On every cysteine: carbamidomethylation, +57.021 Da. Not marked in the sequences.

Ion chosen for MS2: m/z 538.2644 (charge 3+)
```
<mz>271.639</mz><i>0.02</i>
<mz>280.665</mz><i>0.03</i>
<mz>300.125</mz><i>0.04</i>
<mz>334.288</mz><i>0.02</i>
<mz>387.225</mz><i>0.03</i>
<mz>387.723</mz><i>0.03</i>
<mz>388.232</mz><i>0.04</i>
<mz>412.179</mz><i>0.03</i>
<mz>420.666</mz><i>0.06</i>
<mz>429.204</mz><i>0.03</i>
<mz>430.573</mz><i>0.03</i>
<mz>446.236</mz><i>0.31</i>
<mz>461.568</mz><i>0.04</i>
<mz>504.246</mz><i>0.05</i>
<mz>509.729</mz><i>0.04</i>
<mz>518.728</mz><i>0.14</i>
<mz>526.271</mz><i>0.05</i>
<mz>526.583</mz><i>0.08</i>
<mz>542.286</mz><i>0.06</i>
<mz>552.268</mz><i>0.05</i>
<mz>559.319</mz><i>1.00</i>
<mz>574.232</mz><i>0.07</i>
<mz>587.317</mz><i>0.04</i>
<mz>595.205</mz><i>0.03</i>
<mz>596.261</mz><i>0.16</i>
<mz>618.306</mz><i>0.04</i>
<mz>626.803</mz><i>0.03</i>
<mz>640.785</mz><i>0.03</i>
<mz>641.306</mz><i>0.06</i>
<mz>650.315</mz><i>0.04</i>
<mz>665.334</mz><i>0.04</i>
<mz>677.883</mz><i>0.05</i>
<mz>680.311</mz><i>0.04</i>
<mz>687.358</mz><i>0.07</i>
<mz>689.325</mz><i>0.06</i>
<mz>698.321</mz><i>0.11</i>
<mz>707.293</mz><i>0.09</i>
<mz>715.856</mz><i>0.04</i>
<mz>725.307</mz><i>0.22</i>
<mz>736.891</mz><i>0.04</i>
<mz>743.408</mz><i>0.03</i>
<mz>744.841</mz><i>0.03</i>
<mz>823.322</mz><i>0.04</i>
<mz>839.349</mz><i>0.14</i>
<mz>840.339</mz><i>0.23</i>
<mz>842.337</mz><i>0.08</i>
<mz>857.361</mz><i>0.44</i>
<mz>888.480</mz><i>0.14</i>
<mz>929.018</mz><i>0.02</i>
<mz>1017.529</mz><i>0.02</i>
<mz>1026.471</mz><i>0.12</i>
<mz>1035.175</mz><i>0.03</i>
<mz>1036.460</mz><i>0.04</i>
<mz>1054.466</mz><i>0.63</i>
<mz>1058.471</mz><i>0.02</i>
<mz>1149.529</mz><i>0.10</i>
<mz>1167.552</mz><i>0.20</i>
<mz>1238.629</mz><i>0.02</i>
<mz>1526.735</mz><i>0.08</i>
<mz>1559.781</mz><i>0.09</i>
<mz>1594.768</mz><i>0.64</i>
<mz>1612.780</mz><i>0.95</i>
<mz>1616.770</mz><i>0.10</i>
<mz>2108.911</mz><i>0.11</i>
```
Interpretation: EHLTDEDK[hydroxyisobutyryl]LNNAK
Posterior probability: 90%
Modifications: hydroxyisobutyrylation on K8; Monoisotopic mass: 1611.7740 Da; Cleavages seen: 7 of 12; Precursor neutral mass: 1611.771 Da; Stretches of unproven order: E1-D5, A12-K13
What each peak is:
y5+	559.319
p+	1612.780
b8+	1054.466
y4+	446.236
b7+	840.339
b6+	725.307
b9+	1167.552
b5+	596.261
b8-H2O++	518.728
y7+	888.480
a8+	1026.471
b11++	698.321
b9-H2O+	1149.529
b6-H2O+	707.293
int(DEDK[hydroxyisobutyryl])	574.232
y5-NH3+	542.286
b11-H2O++	689.325
b7++	420.666
b10++	641.306
b8-H2O+	1036.460
y11-NH3++	665.334
y4-NH3+	429.204
y6++	387.225
y8+	1017.529

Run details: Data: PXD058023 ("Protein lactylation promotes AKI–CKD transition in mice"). organism=Mus musculus. Recorded for this sample: material: kidney. Enzyme: trypsin. What were the spectra measured on? timsTOF Pro. Note that fragments of known charge are reported as if singly charged.